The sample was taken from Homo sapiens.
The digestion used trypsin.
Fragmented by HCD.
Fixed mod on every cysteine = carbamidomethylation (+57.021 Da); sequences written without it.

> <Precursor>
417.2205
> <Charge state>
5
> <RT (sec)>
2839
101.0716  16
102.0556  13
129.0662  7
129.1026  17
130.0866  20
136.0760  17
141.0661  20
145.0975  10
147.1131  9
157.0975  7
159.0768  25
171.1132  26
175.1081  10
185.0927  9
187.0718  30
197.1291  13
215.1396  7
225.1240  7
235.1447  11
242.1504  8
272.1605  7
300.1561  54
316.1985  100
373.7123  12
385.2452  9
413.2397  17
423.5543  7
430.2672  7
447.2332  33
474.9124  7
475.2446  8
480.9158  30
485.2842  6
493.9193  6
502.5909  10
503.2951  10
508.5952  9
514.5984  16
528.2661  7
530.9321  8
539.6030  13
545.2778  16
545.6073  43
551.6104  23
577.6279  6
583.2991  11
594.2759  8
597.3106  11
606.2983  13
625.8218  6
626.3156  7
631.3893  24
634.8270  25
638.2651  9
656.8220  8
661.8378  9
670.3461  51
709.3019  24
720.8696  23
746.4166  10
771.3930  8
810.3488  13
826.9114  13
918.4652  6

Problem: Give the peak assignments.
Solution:
mz,ion
147.1131,y_1
631.3893,y_5
316.1985,y_5++
746.4166,y_6
373.7123,y_6++
918.4652,y_8
528.2661,y_9++
634.8270,y_11++
423.5543,y_11+++
670.3461,y_12++
447.2332,y_12+++
720.8696,y_13++
480.9158,y_13+++
771.3930,y_14++
514.5984,y_14+++
171.1132,b_2
300.1561,b_3
413.2397,b_4
129.1026,y_1-H2O
130.0866,y_1-NH3
597.3106,y_10-H2O++
625.8218,y_11-H2O++
626.3156,y_11-NH3++
661.8378,y_12-NH3++
826.9114,y_15-NH3++
272.1605,a_3
385.2452,a_4
129.0662,int(AG)
159.0768,int(GE-CO)
187.0718,int(GE)
242.1504,int(LQ)
485.2842,int(LRNT)
101.0716,Imm-Q
102.0556,Imm-E

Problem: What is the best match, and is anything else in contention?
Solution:
1. LGELQTTAGRHGDDLRNTK | 99%